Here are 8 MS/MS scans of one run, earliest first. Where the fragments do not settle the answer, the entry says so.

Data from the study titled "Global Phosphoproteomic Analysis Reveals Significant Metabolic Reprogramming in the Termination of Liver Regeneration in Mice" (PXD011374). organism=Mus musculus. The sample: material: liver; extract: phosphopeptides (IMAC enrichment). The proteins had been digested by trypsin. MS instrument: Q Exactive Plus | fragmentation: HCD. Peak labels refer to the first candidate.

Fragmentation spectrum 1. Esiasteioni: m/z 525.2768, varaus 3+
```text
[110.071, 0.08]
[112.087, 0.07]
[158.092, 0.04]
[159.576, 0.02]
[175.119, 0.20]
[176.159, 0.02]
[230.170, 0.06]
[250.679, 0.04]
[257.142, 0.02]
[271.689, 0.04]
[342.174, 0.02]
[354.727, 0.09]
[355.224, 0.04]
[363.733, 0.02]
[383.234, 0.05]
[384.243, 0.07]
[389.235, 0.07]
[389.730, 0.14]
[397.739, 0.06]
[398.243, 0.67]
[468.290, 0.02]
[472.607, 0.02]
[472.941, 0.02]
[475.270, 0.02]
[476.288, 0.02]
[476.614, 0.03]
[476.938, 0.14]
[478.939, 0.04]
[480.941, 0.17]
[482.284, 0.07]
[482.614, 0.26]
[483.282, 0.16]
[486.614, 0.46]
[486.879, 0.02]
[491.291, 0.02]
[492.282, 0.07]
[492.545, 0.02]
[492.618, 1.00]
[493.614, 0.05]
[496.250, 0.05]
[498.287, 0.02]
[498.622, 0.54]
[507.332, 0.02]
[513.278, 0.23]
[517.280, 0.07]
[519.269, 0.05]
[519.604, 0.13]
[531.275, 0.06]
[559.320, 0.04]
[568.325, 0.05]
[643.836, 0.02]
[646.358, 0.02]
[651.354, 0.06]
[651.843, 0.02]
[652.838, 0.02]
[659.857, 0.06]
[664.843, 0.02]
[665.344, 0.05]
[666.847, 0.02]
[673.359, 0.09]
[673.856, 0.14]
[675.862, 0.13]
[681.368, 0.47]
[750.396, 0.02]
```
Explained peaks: 175.119 y1 +R, 513.278 y5, 257.142 y5^2+, 681.368 y7 +PA, 271.689 b2^2+ +(tmt)-RR, 363.733 b4^2+ +PS, 531.275 b7^2+ +S(ph)PA, 158.092 y1-NH3, 342.174 y3-NH3, 496.250 y5-NH3, 750.396 y8-H3PO4, 354.727 b4-H2O^2+, 398.243 b5-H3PO4^2+, 482.284 b7-H3PO4^2+, 559.320 b9-H3PO4^2+, 492.618 prec-H3PO4^3+, 519.269 prec-H2O^3+, 519.604 prec-NH3^3+, 112.087 immonium R-NH3, 230.170 tag ion
Candidates, best first:
  (tmt)-RRPSS(ph)PAPGPSR (confidence 0.95)

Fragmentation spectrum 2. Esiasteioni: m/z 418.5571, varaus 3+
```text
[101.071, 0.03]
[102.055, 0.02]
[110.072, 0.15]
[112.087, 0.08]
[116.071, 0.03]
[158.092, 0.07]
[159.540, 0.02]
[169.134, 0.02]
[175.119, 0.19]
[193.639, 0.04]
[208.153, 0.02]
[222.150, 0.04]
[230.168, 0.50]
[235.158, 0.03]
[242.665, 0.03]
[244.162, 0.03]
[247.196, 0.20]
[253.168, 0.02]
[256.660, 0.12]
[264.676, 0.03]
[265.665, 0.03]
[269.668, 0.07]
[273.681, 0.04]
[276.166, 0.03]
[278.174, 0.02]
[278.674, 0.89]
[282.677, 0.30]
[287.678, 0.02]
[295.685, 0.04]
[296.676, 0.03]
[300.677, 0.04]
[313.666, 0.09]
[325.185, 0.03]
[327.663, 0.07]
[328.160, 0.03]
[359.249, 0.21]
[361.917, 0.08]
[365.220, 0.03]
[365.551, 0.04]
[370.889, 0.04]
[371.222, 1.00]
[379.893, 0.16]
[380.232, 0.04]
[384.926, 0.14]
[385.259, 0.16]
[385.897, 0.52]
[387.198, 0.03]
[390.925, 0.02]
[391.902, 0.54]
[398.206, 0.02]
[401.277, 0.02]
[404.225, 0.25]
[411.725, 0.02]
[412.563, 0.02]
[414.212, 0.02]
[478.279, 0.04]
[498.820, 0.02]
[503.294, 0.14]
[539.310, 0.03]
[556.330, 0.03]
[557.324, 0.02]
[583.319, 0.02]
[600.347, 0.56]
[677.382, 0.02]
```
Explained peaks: 175.119 y1 +R, 276.166 y2 +T, 404.225 y3 +Q, 503.294 y4 +V, 600.347 y5 +P, 300.677 y5^2+, 193.639 b1^2+ +(tmt)-R, 244.162 b2^2+ +T, 327.663 b3^2+ +S(ph), 158.092 y1-NH3, 387.198 y3-NH3, 583.319 y5-NH3, 235.158 b2-H2O^2+, 278.674 b3-H3PO4^2+, 385.897 prec-H3PO4^3+, 325.185 internal-PVQ, 101.071 immonium Q, 112.087 immonium R-NH3, 230.168 tag ion
Candidates, best first:
  (tmt)-RTS(ph)PVQTR (confidence 0.85)
  (tmt)-RT(ph)SPVQTR (confidence 0.15)
The site of the modification is ambiguous.

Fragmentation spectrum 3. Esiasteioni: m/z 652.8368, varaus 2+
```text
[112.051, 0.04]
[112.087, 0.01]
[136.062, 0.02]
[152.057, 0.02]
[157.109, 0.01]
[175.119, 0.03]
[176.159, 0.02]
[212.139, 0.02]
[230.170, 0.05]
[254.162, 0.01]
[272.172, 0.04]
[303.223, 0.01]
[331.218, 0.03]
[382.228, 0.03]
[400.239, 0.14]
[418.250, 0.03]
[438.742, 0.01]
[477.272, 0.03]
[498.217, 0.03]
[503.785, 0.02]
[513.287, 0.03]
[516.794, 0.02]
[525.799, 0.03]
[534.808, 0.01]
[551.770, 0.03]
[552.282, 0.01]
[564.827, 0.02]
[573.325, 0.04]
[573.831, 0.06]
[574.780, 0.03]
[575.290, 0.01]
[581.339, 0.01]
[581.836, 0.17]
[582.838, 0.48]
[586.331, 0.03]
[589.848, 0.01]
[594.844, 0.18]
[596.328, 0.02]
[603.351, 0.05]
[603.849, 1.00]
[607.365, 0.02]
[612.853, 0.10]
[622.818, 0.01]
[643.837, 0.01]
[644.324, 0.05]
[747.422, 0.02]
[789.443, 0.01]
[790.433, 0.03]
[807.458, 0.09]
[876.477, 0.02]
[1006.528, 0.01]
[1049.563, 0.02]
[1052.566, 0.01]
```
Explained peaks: 175.119 y1 +R, 272.172 y2 +P, 807.458 y8, 331.218 b1 +(tmt)-T, 498.217 b2 +S(ph), 157.109 y1-H2O, 254.162 y2-H2O, 790.433 y8-NH3, 876.477 y9-H3PO4, 438.742 y9-H3PO4^2+, 400.239 b2-H3PO4, 516.794 b9-H3PO4^2+, 303.223 a1, 603.849 prec-H3PO4^2+, 643.837 prec-H2O^2+, 644.324 prec-NH3^2+, 112.087 immonium R-NH3, 230.170 tag ion
Candidates, best first:
  (tmt)-TS(ph)PGPAGRPR (confidence 0.90)

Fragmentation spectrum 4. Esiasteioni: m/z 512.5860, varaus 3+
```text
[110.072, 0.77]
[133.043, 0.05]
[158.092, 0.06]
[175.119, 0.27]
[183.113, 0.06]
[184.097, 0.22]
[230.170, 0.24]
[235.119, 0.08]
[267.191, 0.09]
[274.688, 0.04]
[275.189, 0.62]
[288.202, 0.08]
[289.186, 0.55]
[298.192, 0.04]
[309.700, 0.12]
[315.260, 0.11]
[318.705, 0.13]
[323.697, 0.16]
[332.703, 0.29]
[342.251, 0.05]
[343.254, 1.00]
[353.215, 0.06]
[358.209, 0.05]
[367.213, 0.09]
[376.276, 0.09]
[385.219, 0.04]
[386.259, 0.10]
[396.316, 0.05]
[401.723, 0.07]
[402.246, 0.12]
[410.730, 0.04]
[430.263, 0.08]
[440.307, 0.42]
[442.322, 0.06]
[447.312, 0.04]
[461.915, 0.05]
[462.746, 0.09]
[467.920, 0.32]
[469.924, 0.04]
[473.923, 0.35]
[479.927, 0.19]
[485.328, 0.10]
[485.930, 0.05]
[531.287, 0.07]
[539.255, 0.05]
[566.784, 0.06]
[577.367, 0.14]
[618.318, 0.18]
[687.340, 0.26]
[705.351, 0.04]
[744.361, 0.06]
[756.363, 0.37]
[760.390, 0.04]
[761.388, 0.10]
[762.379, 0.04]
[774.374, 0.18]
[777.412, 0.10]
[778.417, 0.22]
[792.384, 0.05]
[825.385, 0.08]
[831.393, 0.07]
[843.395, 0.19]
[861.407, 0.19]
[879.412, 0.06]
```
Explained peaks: 175.119 y1 +R, 288.202 y2 +I, 402.246 y3 +N, 531.287 y4 +E, 618.318 y5 +S, 705.351 y6 +S, 792.384 y7 +S, 343.254 b1 +(tmt)-I, 440.307 b2 +P, 577.367 b3 +H, 289.186 b3^2+, 744.361 b4 +S(ph), 831.393 b5 +S, 158.092 y1-NH3, 385.219 y3-NH3, 687.340 y6-H2O, 774.374 y7-H2O, 861.407 y8-H3PO4, 323.697 b4-H3PO4^2+, 367.213 b5-H3PO4^2+, 410.730 b6-H3PO4^2+, 315.260 a1, 479.927 prec-H3PO4^3+, 235.119 internal-PH, 110.072 immonium H, 230.170 tag ion
Candidates, best first:
  (tmt)-IPHS(ph)SSSENIR (confidence 0.60)
  (tmt)-IPHSS(ph)SSENIR (confidence 0.35)
The site of the modification is ambiguous.

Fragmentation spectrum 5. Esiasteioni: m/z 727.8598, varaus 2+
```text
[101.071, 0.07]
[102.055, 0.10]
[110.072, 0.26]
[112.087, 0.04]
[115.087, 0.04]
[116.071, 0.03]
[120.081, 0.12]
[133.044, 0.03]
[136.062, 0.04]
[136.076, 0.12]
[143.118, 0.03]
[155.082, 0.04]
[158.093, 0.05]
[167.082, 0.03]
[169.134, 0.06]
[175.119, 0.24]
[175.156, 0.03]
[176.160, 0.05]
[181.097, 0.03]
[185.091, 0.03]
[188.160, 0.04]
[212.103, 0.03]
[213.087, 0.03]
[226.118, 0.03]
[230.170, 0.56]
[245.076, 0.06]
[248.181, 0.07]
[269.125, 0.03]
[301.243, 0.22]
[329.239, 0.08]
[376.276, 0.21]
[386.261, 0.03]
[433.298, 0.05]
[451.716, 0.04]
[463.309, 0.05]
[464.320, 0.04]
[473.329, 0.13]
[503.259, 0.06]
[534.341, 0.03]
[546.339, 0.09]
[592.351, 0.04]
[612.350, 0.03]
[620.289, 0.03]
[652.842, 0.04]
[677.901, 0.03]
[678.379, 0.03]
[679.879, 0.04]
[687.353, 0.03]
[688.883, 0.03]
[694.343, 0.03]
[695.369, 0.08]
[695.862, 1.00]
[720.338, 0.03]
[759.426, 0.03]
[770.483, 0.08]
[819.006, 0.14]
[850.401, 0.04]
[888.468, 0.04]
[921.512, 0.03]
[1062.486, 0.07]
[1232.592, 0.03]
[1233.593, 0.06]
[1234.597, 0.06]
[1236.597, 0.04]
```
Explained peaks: 175.119 y1 +R, 503.259 y4 +QAE, 850.401 y7 +AFE, 329.239 b1 +(tmt)-V, 158.093 y1-NH3, 1062.486 y9-CH4SO, 759.426 b5-CH4SO, 888.468 b6-CH4SO, 301.243 a1, 695.862 prec-CH4SO^2+, 101.071 immonium Q, 102.055 immonium E, 112.087 immonium R-NH3, 120.081 immonium F, 230.170 tag ion
Candidates, best first:
  (tmt)-VM(ox)EAFEQAER (confidence 0.90)

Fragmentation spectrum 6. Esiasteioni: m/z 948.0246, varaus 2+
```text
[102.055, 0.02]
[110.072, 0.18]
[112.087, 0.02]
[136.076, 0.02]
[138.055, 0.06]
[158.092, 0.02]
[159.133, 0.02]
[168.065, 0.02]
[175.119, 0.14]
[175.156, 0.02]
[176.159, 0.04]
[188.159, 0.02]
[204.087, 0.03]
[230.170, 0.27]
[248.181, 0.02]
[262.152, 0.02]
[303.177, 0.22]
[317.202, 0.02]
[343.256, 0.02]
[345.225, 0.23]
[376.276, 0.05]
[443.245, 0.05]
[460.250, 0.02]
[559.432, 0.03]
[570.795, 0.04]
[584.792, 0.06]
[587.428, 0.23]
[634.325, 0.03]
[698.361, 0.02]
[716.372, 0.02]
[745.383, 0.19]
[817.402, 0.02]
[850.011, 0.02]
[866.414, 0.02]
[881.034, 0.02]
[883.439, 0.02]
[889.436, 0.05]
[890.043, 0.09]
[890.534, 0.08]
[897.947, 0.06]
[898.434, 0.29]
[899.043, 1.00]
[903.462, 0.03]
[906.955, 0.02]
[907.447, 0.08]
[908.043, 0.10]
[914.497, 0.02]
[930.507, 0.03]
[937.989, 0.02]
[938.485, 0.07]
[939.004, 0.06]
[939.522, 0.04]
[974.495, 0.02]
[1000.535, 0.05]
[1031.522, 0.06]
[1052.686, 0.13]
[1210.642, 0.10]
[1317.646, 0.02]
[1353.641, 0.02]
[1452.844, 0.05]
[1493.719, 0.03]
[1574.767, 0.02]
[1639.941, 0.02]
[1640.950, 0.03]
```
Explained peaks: 175.119 y1 +R, 345.225 y3 +GL, 460.250 y4 +D, 745.383 y7 +PST, 587.428 b1 +(tmt)-K(tmt), 158.092 y1-NH3, 1210.642 y12-H3PO4, 1052.686 b6-H3PO4, 1452.844 b10-H3PO4, 559.432 a1, 899.043 prec-H3PO4^2+, 112.087 immonium R-NH3, 230.170 tag ion
Candidates, best first:
  (tmt)-K(tmt)PLSVS(ph)PSTDGLR (confidence 0.80)
  (tmt)-K(tmt)PLS(ph)VSPSTDGLR (confidence 0.10)
The site of the modification is ambiguous.

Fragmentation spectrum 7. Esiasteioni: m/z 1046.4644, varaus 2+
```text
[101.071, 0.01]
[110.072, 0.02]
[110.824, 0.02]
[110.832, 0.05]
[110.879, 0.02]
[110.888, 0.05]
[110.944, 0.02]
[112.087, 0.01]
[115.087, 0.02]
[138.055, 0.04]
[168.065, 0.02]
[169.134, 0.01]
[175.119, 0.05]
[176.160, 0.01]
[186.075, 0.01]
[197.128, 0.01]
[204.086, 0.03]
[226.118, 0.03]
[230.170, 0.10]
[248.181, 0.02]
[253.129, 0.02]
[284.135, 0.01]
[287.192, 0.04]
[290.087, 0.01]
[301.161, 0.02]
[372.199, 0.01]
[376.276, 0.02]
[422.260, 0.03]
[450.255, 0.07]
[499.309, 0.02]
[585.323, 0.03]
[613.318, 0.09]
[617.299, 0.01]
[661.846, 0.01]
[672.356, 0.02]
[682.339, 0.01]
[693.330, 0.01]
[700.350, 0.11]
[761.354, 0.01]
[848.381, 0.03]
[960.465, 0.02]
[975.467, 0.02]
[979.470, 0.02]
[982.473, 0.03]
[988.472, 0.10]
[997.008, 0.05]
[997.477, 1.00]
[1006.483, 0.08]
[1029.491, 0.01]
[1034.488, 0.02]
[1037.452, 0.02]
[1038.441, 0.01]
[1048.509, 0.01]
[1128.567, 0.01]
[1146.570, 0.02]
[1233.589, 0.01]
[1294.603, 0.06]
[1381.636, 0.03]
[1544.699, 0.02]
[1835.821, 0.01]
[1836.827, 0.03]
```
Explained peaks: 175.119 y1 +R, 287.192 b1 +(tmt)-G, 450.255 b2 +Y, 613.318 b3 +Y, 700.350 b4 +S, 960.465 b6 +PY, 1146.570 b8 +SV, 1233.589 b9 +S, 301.161 y3-H3PO4, 372.199 y4-H3PO4, 617.299 y7-H3PO4, 761.354 y9-H3PO4, 848.381 y10-H3PO4, 1034.488 y12-H3PO4, 1294.603 y14-H3PO4, 1381.636 y15-H3PO4, 1544.699 y16-H3PO4, 682.339 b4-H2O, 1029.491 b7-H2O, 422.260 a2, 585.323 a3, 672.356 a4, 997.477 prec-H3PO4^2+, 1037.452 prec-H2O^2+, 112.087 immonium R-NH3, 230.170 tag ion
Candidates, best first:
  (tmt)-GYYSPYSVSGSGSTAGS(ph)R (confidence 0.70)
  (tmt)-GYYSPYSVSGSGS(ph)TAGSR (confidence 0.15)
  (tmt)-GYYSPYSVSGS(ph)GSTAGSR (confidence 0.15)
The site of the modification is ambiguous.

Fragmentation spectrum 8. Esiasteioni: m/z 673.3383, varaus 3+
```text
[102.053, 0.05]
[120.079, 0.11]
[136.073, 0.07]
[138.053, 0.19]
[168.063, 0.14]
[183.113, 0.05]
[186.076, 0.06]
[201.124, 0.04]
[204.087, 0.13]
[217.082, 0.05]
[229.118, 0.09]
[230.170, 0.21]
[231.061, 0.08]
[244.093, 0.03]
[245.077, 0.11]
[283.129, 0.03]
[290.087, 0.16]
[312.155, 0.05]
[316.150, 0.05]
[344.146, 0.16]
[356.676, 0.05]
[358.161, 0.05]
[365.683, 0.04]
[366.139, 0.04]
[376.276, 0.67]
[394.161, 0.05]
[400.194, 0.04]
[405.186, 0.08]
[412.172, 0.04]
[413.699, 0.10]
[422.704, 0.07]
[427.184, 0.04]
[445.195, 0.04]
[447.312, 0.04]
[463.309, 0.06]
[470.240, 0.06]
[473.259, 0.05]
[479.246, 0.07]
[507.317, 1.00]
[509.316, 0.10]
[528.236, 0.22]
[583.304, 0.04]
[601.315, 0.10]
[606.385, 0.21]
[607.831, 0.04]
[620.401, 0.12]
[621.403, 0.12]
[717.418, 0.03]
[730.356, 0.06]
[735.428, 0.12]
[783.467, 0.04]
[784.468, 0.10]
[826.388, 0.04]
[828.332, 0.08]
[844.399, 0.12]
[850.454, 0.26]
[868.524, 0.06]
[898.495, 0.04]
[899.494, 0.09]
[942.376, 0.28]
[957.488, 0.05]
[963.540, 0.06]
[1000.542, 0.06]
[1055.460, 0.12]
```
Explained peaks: 376.276 y1 +K(tmt), 507.317 y2 +M, 606.385 y3 +V, 735.428 y4 +E, 850.454 y5 +D, 963.540 y6 +L, 828.332 b5, 942.376 b6 +N, 1055.460 b7 +L, 717.418 y4-H2O, 473.259 b3-H3PO4, 601.315 b4-H3PO4, 730.356 b5-H3PO4, 844.399 b6-H3PO4, 957.488 b7-H3PO4, 201.124 internal-LD-CO, 217.082 internal-DE-CO, 229.118 internal-LD, 244.093 internal-EN, 245.077 internal-DE, 344.146 internal-DEV, 358.161 internal-LDE, 230.170 tag ion
Candidates, best first:
  (tmt)-SSS(ph)QENLLDEVMK(tmt) (confidence 0.45)
  (tmt)-SS(ph)SQENLLDEVMK(tmt) (confidence 0.30)
  (tmt)-S(ph)SSQENLLDEVMK(tmt) (confidence 0.20)
The site of the modification is ambiguous.